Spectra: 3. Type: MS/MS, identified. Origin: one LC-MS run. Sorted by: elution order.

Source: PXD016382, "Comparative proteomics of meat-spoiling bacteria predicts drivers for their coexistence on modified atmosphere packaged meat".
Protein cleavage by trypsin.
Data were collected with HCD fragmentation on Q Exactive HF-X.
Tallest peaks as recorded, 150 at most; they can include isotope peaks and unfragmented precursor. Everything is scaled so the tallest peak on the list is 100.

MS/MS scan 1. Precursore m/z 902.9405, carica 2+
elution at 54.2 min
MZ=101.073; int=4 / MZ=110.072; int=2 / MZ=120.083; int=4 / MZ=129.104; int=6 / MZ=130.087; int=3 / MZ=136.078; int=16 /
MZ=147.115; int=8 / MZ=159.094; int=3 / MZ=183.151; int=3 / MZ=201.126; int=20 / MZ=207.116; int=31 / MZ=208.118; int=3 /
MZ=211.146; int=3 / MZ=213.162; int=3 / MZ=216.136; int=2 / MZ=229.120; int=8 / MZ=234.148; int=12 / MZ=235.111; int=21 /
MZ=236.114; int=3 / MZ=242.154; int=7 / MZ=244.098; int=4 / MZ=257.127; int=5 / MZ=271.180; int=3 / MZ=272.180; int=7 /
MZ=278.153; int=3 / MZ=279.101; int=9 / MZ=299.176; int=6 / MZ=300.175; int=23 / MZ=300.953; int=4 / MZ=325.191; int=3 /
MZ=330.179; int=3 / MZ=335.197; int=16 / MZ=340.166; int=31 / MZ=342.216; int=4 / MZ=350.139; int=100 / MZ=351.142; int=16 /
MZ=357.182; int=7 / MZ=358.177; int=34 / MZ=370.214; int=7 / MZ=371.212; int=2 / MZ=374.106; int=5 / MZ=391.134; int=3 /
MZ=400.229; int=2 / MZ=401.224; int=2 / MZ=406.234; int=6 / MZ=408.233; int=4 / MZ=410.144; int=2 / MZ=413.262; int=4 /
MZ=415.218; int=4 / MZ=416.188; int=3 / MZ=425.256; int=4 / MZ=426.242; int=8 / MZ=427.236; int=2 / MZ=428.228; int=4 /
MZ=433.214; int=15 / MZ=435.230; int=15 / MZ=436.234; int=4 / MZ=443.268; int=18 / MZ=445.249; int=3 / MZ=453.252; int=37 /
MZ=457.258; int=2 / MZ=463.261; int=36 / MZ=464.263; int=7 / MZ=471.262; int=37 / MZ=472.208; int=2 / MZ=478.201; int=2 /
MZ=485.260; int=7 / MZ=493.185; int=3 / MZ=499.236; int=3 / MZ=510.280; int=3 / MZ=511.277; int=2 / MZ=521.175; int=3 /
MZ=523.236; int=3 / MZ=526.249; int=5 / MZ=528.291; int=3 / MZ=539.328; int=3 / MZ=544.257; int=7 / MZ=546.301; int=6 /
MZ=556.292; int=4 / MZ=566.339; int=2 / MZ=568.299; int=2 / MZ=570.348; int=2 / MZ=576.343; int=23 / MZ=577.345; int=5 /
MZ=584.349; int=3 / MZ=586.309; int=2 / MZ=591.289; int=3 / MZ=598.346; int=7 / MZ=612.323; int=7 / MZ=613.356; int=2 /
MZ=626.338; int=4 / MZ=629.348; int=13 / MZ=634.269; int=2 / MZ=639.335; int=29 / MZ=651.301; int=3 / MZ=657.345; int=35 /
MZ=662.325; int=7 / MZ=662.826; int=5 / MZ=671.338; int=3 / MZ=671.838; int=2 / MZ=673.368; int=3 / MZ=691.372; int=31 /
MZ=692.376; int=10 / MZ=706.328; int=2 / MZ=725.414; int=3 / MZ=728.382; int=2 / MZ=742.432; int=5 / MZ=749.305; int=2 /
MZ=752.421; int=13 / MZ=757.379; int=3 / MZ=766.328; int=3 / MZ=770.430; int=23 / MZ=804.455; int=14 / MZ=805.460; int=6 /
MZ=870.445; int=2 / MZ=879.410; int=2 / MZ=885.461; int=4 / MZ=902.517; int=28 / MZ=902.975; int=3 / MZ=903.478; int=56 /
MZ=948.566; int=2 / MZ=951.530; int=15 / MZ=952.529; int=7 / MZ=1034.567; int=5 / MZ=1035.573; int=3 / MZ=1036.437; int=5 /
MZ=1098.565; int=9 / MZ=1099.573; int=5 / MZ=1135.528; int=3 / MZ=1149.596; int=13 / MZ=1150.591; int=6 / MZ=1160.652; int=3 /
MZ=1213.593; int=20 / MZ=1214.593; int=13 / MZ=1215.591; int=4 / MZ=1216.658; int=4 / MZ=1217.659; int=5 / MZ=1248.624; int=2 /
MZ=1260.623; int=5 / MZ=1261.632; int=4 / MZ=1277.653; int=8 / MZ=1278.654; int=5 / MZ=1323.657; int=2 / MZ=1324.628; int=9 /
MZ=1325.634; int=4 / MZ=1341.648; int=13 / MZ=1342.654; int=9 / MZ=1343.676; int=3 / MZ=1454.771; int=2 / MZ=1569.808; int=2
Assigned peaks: 350.139 (b3); 463.261 (y5); 691.372 (y7); 207.116 (a2); 576.343 (y6); 235.111 (b2); 1213.593 (y11); 136.078 (Imm-Y); 335.197 (y3); 351.142 (b3 M+1); 951.530 (y9); 804.455 (y8); 1214.593 (y11 M+1); 1341.648 (y12); 1149.596 (y11-CH4SO); 234.148 (y2); 692.376 (y7 M+1); 1342.654 (y12 M+1); 1098.565 (y10); 1324.628 (y12-NH3); 147.115 (y1); 1277.653 (y12-CH4SO); 952.529 (y9 M+1); 662.325 (y12-H2O++); 464.263 (y5 M+1); 242.154 (internal IGA); 357.182 (internal DIQ); 1150.591 (y11-CH4SO M+1); 129.104 (y1-H2O); 406.234 (y4); 805.460 (y8 M+1); 577.345 (y6 M+1); 1099.573 (y10 M+1); 662.826 (y12-H2O++ M+1); 1278.654 (y12-CH4SO M+1); 1034.567 (y10-CH4SO); 1325.634 (y12-NH3 M+1); 101.073 (Imm-Q); 1215.591 (y11 M+2); 120.083 (Imm-F); 1035.573 (y10-CH4SO M+1); 130.087 (y1-NH3); 391.134 (internal QDM[+15.9949]); 591.289 (b5); 445.249 (y5-H2O); 208.118 (a2 M+1); 236.114 (b2 M+1); 472.208 (internal DIQD); 870.445 (parent-CH4SO++); 410.144 (internal DM[+15.9949]F); 216.136 (y2-H2O)
Ranked matches:
1. AYDIQDM[+15.9949]FIDIGATSK at M+1 (prob. 99%)
Bonds covered: 14 of 15 | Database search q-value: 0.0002 | Stretches of unproven order: A1-Y2

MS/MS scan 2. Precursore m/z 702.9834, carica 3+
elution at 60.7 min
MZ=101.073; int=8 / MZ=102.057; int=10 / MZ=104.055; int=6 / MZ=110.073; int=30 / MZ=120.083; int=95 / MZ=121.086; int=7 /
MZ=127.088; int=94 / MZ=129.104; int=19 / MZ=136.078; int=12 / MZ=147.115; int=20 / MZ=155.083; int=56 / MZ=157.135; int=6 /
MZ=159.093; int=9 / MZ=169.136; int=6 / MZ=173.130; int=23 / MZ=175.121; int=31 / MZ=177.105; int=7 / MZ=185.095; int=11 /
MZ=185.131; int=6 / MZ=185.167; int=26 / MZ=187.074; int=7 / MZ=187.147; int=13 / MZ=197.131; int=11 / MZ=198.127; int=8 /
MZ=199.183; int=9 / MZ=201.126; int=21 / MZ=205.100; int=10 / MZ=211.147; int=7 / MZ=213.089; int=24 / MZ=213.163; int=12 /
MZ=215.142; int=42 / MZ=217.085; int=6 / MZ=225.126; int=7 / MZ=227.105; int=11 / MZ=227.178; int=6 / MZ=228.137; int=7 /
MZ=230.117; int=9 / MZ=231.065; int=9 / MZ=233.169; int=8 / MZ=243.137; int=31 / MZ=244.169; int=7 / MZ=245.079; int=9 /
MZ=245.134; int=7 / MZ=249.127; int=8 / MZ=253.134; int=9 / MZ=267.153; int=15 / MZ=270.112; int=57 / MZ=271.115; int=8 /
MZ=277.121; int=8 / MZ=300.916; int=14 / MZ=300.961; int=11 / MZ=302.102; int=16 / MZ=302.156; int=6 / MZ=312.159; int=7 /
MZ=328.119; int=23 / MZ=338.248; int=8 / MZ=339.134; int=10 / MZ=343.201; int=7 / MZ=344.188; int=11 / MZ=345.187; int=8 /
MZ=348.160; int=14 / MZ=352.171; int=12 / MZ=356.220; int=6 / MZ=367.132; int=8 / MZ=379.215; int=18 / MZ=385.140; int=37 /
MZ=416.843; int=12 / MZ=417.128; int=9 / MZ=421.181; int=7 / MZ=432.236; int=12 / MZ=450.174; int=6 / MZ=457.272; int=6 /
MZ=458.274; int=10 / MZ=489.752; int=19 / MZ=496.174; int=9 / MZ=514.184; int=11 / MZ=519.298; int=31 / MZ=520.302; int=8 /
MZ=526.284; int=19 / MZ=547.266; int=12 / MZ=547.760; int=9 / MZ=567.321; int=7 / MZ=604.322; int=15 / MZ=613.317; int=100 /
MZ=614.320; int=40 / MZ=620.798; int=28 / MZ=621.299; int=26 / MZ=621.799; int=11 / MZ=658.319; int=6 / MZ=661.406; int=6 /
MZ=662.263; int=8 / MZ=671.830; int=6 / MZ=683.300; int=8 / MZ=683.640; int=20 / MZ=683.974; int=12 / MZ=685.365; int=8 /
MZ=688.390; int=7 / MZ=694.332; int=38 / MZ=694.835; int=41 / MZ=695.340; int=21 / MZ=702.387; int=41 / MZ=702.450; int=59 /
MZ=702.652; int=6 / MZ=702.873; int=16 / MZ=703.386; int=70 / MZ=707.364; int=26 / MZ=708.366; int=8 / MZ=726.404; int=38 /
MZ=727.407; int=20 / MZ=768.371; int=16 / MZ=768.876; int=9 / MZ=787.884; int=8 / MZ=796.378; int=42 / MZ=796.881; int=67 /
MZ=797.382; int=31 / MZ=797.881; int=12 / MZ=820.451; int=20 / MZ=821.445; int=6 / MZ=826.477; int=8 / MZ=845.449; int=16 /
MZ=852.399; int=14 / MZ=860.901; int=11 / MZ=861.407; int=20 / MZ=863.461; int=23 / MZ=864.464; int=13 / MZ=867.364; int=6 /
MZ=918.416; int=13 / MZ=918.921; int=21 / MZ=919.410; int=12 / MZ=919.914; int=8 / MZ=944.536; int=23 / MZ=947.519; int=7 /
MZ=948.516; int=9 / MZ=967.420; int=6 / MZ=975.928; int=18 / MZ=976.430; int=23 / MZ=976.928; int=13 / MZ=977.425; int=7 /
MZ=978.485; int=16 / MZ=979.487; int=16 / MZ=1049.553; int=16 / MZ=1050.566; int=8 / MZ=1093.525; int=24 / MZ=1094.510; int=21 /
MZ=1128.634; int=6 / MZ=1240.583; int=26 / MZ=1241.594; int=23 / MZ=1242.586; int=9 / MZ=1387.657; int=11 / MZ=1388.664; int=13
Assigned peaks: 613.317 (y5); 120.083 (Imm-F); 127.088 (a2); 796.881 (y13++ M+1); 270.112 (b3); 155.083 (b2); 796.378 (y13++); 694.835 (y11++ M+1); 614.320 (y5 M+1); 726.404 (y6); 694.332 (y11++); 385.140 (b4); 797.382 (y13++ M+2); 175.121 (y1); 110.073 (Imm-H); 620.798 (y10++); 621.299 (y10++ M+1); 1240.583 (y10); 213.089 (internal PD); 1093.525 (y9); 1241.594 (y10 M+1); 863.461 (y7); 976.430 (y16++ M+1); 173.130 (internal IS-CO); 328.119 (internal PDD); 201.126 (internal IS); 918.921 (y15++ M+1); 695.340 (y11++ M+2); 727.407 (y6 M+1); 861.407 (y14++ M+1); 526.284 (y4); 489.752 (y8++); 379.215 (y3); 975.928 (y16++); 302.102 (internal DEG); 979.487 (y8 M+1); 845.449 (y7-H2O); 978.485 (y8); 918.416 (y15++); 1388.664 (y11 M+1); 976.928 (y16++ M+2); 864.464 (y7 M+1); 797.881 (y13++ M+3); 352.171 (internal GFF); 547.266 (y9++); 432.236 (y7++); 514.184 (b5); 185.095 (internal PD-CO); 1387.657 (y11); 621.799 (y10++ M+2); 860.901 (y14++); 205.100 (internal GF); 102.057 (Imm-E); 496.174 (b5-H2O); 231.065 (internal DD); 417.128 (internal DDEG); 245.079 (internal DE); 1242.586 (y10 M+2); 271.115 (b3 M+1); 367.132 (b4-H2O); 121.086 (Imm-F M+1); 187.074 (internal EG); 177.105 (internal GF-CO); 977.425 (y16++ M+3); 217.085 (internal DE-CO); 967.420 (y16-NH3++)
Ranked matches:
1. GPDDEGFFFDDHISFGFR at M+2 (prob. 99%)
Bonds covered: 14 of 17 | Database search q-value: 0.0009 | Stretches of unproven order: G1-P2, G6-F7, G16-F17

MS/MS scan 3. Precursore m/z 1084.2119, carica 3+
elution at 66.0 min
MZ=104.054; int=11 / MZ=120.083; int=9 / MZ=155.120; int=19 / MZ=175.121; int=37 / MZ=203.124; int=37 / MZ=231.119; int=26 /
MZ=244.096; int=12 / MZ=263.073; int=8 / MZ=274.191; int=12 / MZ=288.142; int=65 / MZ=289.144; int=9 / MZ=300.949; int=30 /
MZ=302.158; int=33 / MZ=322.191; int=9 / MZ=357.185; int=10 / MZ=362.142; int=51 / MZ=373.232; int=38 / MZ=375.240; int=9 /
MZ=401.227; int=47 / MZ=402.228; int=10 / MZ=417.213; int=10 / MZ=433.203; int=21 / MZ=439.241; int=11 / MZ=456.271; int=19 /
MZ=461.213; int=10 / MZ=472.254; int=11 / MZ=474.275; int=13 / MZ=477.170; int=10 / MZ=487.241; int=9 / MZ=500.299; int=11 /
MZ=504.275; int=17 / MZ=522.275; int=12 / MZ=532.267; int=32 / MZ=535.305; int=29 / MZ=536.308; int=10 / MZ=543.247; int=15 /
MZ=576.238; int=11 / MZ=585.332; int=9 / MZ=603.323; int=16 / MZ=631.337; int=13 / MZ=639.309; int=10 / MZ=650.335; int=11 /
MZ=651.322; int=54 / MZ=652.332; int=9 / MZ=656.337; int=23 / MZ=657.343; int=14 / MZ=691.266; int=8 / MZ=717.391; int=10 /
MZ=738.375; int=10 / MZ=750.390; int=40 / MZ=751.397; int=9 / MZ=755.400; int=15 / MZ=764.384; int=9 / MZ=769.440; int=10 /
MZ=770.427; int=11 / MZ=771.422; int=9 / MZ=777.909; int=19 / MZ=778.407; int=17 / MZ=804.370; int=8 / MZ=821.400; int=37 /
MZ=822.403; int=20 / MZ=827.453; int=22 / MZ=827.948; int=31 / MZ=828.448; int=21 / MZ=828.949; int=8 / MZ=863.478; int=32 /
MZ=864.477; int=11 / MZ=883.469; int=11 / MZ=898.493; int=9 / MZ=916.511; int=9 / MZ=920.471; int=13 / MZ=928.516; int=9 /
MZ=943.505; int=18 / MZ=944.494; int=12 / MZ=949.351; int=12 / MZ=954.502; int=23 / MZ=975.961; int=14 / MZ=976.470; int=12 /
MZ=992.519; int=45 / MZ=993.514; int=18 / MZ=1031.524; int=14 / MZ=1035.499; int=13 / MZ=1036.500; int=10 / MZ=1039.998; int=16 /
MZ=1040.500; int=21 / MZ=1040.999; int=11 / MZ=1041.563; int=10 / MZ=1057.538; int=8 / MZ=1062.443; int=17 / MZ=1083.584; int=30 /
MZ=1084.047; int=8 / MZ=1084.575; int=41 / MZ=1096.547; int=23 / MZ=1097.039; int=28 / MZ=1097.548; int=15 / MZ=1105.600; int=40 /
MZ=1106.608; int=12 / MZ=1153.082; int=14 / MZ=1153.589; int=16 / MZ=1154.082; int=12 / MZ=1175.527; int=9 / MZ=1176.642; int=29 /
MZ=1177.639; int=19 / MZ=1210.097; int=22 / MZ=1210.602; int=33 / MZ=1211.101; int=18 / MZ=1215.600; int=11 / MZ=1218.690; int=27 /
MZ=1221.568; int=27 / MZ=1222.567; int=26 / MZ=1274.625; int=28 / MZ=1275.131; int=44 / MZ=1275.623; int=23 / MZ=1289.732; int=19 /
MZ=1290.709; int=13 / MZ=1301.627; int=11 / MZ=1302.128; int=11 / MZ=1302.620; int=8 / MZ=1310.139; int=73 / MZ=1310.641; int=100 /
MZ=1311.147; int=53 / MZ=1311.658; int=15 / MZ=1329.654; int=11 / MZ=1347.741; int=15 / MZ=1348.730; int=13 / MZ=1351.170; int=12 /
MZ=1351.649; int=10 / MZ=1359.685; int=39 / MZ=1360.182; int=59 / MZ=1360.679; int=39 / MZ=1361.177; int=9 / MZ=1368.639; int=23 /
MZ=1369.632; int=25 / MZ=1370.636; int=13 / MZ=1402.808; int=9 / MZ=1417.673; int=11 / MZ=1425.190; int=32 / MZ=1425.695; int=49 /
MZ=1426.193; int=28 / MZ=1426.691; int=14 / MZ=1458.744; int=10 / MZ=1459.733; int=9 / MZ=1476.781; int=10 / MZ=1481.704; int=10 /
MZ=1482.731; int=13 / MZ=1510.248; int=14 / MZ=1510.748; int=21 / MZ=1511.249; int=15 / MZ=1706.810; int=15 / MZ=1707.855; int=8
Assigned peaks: 1310.641 (y23++ M+1); 1310.139 (y23++); 288.142 (b3); 1360.182 (y24++ M+1); 1311.147 (y23++ M+2); 1425.695 (y25++ M+1); 401.227 (b4); 1275.131 (y22++ M+1); 1359.685 (y24++); 1360.679 (y24++ M+2); 373.232 (a4); 203.124 (a2); 175.121 (y1); 302.158 (internal MGL); 1210.602 (y21++ M+1); 1425.190 (y25++); 532.267 (b5); 1274.625 (y22++); 1426.193 (y25++ M+2); 1097.039 (y19++ M+1); 231.119 (b2); 1275.623 (y22++ M+2); 1096.547 (y19++); 656.337 (y12-H2O++); 1210.097 (y21++); 1510.748 (y27++ M+1); 1040.500 (y18++ M+1); 1211.101 (y21++ M+2); 943.505 (y8); 504.275 (a5); 1153.589 (y20++ M+1); 1039.998 (y18++); 1311.658 (y23++ M+3); 1511.249 (y27++ M+2); 1097.548 (y19++ M+2); 1510.248 (y27++); 1426.691 (y25++ M+3); 975.961 (y17++); 1153.082 (y20++); 474.275 (y4); 631.337 (b6); 274.191 (y2); 976.470 (y17++ M+1); 1154.082 (y20++ M+2); 1351.170 (y24-NH3++); 1040.999 (y18++ M+2); 1329.654 (y12); 472.254 (y8++); 1301.627 (y23-NH3++); 1215.600 (y11); 1302.128 (y23-NH3++ M+1); 104.054 (Imm-M); 717.391 (y6); 402.228 (b4 M+1); 289.144 (b3 M+1); 1361.177 (y24++ M+3); 1057.538 (y9); 1302.620 (y23-NH3++ M+2)
Ranked matches:
1. VMGLMVAENLIQSIEYENGTNPEKDEAVR at M+1 (prob. 99%)
Bonds covered: 19 of 28 | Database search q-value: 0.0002 | Stretches of unproven order: V1-M2, S13-E17, G19-T20, P22-E23, K24-D25, E26-A27